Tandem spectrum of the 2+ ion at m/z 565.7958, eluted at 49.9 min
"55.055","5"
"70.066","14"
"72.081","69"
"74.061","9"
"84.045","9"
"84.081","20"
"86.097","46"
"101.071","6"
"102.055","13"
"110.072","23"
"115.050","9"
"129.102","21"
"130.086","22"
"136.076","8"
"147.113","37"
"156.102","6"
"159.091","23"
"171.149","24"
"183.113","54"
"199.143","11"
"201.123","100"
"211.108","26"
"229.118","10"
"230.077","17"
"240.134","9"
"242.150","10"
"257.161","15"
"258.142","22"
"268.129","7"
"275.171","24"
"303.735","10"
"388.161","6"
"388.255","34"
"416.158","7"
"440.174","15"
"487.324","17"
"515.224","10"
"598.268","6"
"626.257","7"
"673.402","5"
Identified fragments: [(72.081, "immonium V"), (84.045, "immonium E-H2O"), (84.081, "immonium K-NH3"), (86.097, "immonium L/I"), (101.071, "immonium Q"), (102.055, "a1"), (115.050, "int(GG)"), (129.102, "y1-H2O"), (130.086, "y1-NH3"), (147.113, "y1"), (159.091, "immonium W"), (201.123, "a2"), (211.108, "b2-H2O"), (229.118, "b2"), (230.077, "int(GGD)"), (242.150, "int(IQ)"), (257.161, "y2-H2O"), (258.142, "a3"), (268.129, "b3-H2O"), (275.171, "y2"), (388.255, "y3"), (416.158, "int(GGDW)"), (440.174, "b5-H2O"), (487.324, "y4"), (626.257, "b6-H2O"), (673.402, "y5")]
Peptide candidates:
* EVGGDWVIQK (prob. 0.99)
Mods: none | Chemical formula: C51H79N13O16 | Share of listed intensity explained: 75% | Bonds covered: 6 of 9 | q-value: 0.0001 | Source protein: Glutamate--tRNA ligase (gltX, A0ABM9N0E0) | Measured neutral mass: 1129.577 Da | Residues whose order the peaks leave open: E1-V2, G3-D5

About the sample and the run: The material is from Fructobacillus tropaeoli. The study examines how the lactic acid bacterium Fructobacillus tropaeoli CRL 2034 makes selenoproteins. Cells were grown with 0 or 5 ppm selenium, and their cell-free extracts were separated by size-exclusion chromatography with selenium detection by ICP-MS. The main selenium peak was then digested and analysed by shotgun proteomics. Conditions of this sample: strain: CRL 2034; material: cell-free extract; medium: MRSf; time: 24 h growth; extract: size-exclusion chromatography selenium peak fraction, trypsin digest. Proteins were proteolysed with trypsin. How were the spectra acquired? On Q Exactive HF, using HCD.